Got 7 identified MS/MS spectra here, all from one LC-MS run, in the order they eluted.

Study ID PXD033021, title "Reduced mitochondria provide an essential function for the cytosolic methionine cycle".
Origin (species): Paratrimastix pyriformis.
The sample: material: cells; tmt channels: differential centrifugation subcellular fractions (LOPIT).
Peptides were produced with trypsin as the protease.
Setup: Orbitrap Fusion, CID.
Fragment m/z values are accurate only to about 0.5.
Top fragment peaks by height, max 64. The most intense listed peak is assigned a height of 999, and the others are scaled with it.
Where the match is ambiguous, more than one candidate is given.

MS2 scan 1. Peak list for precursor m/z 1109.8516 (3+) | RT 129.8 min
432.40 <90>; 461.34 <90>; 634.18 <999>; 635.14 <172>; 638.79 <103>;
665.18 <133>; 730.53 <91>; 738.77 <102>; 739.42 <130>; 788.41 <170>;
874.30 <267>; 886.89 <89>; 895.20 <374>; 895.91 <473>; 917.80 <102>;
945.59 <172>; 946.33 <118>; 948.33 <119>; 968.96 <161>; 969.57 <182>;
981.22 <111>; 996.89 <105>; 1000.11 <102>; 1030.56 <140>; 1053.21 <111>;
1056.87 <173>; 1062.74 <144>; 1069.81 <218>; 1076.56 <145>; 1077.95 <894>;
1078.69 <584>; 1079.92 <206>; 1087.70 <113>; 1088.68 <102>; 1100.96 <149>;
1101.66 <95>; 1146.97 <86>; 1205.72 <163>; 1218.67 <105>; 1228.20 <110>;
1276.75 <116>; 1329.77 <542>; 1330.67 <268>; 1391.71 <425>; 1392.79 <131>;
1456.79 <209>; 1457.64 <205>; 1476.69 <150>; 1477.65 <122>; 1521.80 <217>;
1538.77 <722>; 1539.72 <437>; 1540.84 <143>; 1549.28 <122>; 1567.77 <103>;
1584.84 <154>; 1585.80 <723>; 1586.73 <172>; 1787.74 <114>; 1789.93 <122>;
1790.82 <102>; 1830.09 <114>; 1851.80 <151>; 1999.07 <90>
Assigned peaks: y6 (730.53) | y8 (874.30) | y9 (945.59) | y13 (1329.77) | y14 (1476.69) | y14++ (738.77) | y17 (1789.93) | y17++ (895.91) | y18++ (968.96) | b2 (432.40) | b5 (788.41) | b8 (1076.56) | b9 (1205.72) | b10 (1276.75) | b11 (1391.71) | b12 (1538.77) | b15 (1851.80) | b16 (1999.07) | b16++ (1000.11) | b25++ (1456.79) | y20-H2O++ (1053.21) | b12-NH3 (1521.80) | b21-H2O++ (1218.67) | y13 M+1 (1330.67) | b11 M+1 (1392.79) | y14 M+1 (1477.65) | b12 M+1 (1539.72) | y17 M+1 (1790.82)
Match: [+229.1629]-TTVQEC[+57.0215]GAEADFPSEFPDTAAGSQWALGR
Confidence: strong
PTMs: a TMT 6/10/11-plex tag on the N-terminus and carbamidomethylation on C6 | Calculated mass: 3326.5353 Da | Precursor error: -0.7 ppm | Backbone bonds with an ion: 13 of 28 | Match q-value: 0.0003

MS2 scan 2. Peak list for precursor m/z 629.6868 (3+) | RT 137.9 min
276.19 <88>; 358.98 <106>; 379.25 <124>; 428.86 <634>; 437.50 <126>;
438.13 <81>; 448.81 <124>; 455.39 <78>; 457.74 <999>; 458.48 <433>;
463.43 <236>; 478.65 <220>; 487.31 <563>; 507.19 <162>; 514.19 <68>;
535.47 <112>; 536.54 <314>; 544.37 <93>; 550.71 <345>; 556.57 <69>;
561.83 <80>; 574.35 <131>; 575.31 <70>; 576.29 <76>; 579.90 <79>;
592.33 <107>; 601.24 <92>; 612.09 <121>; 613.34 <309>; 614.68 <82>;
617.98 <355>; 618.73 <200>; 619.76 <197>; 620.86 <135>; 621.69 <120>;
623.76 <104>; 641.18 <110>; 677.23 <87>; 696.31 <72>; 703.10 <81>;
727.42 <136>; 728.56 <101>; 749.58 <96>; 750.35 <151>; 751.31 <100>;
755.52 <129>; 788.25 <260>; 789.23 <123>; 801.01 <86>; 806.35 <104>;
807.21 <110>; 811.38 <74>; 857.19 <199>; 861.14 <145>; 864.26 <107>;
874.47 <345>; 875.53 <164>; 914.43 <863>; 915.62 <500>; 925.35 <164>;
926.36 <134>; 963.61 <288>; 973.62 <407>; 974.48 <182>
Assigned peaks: y2 (276.19) | y8 (914.43) | y8++ (457.74) | y9++ (507.19) | b5 (727.42) | b6 (874.47) | b7 (973.62) | b7++ (487.31) | b13++ (806.35) | b14++ (857.19) | b9-H2O++ (576.29) | precursor-H2O+++ (623.76) | b6 M+1 (875.53) | y8 M+1 (915.62) | b7 M+1 (974.48)
Match: [+229.1629]-ADLPTFVPVEEALTR
Confidence: strong
PTMs: a TMT 6/10/11-plex tag on the N-terminus | Calculated mass: 1886.0352 Da | Precursor error: +1.8 ppm | Backbone bonds with an ion: 5 of 14 | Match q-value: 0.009

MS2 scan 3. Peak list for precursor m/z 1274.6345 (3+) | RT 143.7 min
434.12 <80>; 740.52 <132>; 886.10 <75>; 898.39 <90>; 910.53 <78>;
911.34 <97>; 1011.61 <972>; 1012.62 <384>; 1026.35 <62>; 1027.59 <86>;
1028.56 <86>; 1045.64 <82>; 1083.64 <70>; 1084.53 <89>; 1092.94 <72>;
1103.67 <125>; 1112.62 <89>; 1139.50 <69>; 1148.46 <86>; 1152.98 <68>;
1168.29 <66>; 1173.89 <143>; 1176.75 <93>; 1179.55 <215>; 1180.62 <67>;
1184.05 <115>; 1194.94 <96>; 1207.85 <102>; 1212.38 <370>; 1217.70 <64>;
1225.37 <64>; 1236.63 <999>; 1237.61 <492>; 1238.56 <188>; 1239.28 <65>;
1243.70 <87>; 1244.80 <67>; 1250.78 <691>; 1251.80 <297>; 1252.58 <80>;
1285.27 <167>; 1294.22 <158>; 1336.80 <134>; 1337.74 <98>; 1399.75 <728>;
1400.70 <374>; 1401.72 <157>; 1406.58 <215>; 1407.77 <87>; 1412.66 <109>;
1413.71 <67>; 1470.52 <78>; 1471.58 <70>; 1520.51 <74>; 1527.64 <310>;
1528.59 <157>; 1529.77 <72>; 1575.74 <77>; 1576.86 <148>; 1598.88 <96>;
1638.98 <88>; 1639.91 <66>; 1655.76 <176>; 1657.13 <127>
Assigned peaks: y8 (910.53) | y10 (1139.50) | y11 (1236.63) | y13 (1470.52) | y14 (1527.64) | y16 (1655.76) | y24++ (1194.94) | y29++ (1406.58) | b6 (740.52) | b9 (1011.61) | b12 (1250.78) | b16 (1638.98) | b21++ (1027.59) | b23++ (1112.62) | b24++ (1148.46) | b25++ (1176.75) | b26++ (1212.38) | y22-H2O++ (1083.64) | b23-H2O++ (1103.67) | b9 M+1 (1012.62) | y11 M+1 (1237.61) | b12 M+1 (1251.80) | y13 M+1 (1471.58) | y14 M+1 (1528.59) | b16 M+1 (1639.91)
Match: [+229.1629]-GPGISVGTLPAAPSGFTVGSALGAGAYPNDMETDSTAR
Confidence: strong
PTMs: a TMT 6/10/11-plex tag on the N-terminus | Calculated mass: 3820.8781 Da | Precursor error: +0.9 ppm | Backbone bonds with an ion: 14 of 37 | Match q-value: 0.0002

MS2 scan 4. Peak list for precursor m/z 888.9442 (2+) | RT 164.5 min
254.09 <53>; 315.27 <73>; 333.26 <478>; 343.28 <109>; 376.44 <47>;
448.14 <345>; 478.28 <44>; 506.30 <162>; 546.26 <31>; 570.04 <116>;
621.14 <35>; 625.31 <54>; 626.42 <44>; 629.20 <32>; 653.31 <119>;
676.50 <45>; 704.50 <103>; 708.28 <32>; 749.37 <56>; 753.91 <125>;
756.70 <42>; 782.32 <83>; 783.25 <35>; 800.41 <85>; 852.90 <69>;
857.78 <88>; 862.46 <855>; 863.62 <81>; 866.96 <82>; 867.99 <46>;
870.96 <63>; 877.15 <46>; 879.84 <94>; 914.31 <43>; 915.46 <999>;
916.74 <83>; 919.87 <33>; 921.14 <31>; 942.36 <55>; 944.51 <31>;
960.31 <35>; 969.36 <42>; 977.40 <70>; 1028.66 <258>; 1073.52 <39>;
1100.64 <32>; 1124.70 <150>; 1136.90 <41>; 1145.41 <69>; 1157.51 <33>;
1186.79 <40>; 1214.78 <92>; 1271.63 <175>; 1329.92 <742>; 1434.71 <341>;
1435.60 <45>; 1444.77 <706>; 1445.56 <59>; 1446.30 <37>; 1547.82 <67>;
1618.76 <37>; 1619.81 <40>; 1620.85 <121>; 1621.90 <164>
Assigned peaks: y3 (333.26) | y4 (448.14) | y6 (749.37) | y7 (862.46) | y8 (977.40) | y9 (1124.70) | y10 (1271.63) | y11 (1434.71) | b1 (343.28) | b2 (506.30) | b3 (653.31) | b4 (800.41) | b5 (915.46) | b6 (1028.66) | b7 (1214.78) | b8 (1329.92) | b9 (1444.77) | y5-NH3 (546.26) | b4-H2O (782.32) | a2 (478.28) | a3 (625.31) | a7 (1186.79) | precursor-H2O++ (879.84) | b4-H2O M+1 (783.25) | y7 M+1 (863.62) | y11 M+1 (1435.60)
Match: [+229.1629]-LYFFDLWDDGTR
Confidence: very strong
PTMs: a TMT 6/10/11-plex tag on the N-terminus | Calculated mass: 1775.8722 Da | Precursor error: +0.9 ppm | Backbone bonds with an ion: 9 of 11 | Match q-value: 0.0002

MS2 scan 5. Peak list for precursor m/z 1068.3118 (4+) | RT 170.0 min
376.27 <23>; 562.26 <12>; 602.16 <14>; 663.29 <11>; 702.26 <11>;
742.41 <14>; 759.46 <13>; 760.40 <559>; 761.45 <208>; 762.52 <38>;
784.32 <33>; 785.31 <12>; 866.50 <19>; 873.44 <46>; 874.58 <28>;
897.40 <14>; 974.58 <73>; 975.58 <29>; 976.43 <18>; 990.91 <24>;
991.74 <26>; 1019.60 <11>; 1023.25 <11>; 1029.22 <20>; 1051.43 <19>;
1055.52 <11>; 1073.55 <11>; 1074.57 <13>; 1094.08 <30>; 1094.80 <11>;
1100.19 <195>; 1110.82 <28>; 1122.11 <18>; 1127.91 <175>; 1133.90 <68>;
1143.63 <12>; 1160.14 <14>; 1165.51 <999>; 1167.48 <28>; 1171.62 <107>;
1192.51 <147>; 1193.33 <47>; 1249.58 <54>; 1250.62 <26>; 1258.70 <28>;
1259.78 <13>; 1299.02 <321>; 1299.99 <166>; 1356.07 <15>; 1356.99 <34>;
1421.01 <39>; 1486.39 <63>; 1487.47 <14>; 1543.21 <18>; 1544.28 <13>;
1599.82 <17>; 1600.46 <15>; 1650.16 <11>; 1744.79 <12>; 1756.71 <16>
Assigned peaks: y1 (376.27) | y5 (760.40) | y6 (873.44) | y7 (974.58) | b10 (1258.70) | b19++ (1110.82) | b20++ (1192.51) | b21++ (1249.58) | b22++ (1299.02) | y5 M+1 (761.45) | y6 M+1 (874.58) | y7 M+1 (975.58) | b10 M+1 (1259.78)
Match: [+229.1629]-TLVGDDTVLDPVVEEISHAYNVDQMNIVTLPTGEK[+229.1629]
Confidence: strong
PTMs: a TMT 6/10/11-plex tag on the N-terminus and a TMT 6/10/11-plex tag on K35 | Calculated mass: 4269.2132 Da | Precursor error: +1.1 ppm | Backbone bonds with an ion: 9 of 34 | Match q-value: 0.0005

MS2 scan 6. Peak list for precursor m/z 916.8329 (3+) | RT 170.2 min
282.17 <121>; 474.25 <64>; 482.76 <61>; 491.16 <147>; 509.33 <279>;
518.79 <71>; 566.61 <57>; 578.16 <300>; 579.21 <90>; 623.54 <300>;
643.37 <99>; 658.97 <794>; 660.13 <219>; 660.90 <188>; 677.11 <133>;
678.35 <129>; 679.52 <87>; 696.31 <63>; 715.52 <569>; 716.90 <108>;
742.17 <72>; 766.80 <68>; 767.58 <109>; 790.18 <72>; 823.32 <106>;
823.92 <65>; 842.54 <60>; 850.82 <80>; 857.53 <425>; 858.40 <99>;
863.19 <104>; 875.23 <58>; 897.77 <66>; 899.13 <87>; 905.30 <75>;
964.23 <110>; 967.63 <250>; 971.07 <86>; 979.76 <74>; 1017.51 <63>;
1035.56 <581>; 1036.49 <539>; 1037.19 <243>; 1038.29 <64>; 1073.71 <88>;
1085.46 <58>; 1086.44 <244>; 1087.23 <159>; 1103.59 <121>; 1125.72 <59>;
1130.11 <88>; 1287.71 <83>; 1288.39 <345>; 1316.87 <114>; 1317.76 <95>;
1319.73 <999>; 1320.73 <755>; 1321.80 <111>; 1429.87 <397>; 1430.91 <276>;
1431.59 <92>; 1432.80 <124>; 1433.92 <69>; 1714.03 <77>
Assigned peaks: y4 (491.16) | y5 (578.16) | y6 (677.11) | y9++ (518.79) | y12 (1319.73) | y13 (1432.80) | y13++ (716.90) | y16 (1714.03) | y16++ (857.53) | b6 (863.19) | b7++ (482.76) | b8 (1035.56) | b10++ (623.54) | b11 (1316.87) | b11++ (658.97) | b12 (1429.87) | b12++ (715.52) | b19++ (1086.44) | b20++ (1130.11) | b23++ (1287.71) | y4-NH3 (474.25) | b8-H2O (1017.51) | b17-H2O++ (971.07) | y5 M+1 (579.21) | b11 M+1 (1317.76) | y12 M+1 (1320.73) | b12 M+1 (1430.91) | y13 M+1 (1433.92)
Match: [+229.1629]-FMVAGQTAPLAIPADVFLVSC[+57.0215]GVR
Confidence: strong
PTMs: a TMT 6/10/11-plex tag on the N-terminus and carbamidomethylation on C21 | Calculated mass: 2747.4706 Da | Precursor error: +2.3 ppm | Backbone bonds with an ion: 11 of 23 | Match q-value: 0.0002

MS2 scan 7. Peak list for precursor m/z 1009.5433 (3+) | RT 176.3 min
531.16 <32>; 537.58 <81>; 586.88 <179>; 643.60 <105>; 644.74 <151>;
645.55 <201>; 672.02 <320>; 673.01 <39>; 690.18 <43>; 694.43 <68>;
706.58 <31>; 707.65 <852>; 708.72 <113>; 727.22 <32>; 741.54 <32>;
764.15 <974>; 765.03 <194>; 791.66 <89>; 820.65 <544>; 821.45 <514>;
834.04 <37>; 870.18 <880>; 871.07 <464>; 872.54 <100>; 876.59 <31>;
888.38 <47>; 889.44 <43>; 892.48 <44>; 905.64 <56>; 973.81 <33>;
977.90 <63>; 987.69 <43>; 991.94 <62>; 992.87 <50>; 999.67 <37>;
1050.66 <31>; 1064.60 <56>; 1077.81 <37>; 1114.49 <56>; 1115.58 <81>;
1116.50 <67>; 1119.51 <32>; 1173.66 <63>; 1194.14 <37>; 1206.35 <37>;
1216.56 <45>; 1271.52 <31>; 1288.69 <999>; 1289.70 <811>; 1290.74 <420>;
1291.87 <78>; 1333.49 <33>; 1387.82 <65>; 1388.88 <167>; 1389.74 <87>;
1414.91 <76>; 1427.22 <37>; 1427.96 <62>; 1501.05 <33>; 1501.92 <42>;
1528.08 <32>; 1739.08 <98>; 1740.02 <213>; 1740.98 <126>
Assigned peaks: y5 (643.60) | y11 (1288.69) | y12 (1387.82) | y13 (1501.05) | y18++ (977.90) | b5 (791.66) | b6 (888.38) | b8++ (537.58) | b9++ (586.88) | b11++ (672.02) | b12++ (707.65) | b13++ (764.15) | b14++ (820.65) | b15 (1739.08) | b15++ (870.18) | y10-H2O (1173.66) | b7-NH3 (999.67) | b17-H2O++ (973.81) | y11 M+1 (1289.70)
Match: [+229.1629]-MDDVTPQGVLGAILVPQGDM[+15.9949]TLELIR
Confidence: strong
PTMs: a TMT 6/10/11-plex tag on the N-terminus and oxidation on M20 | Calculated mass: 3025.6031 Da | Precursor error: +1.6 ppm | Backbone bonds with an ion: 10 of 25 | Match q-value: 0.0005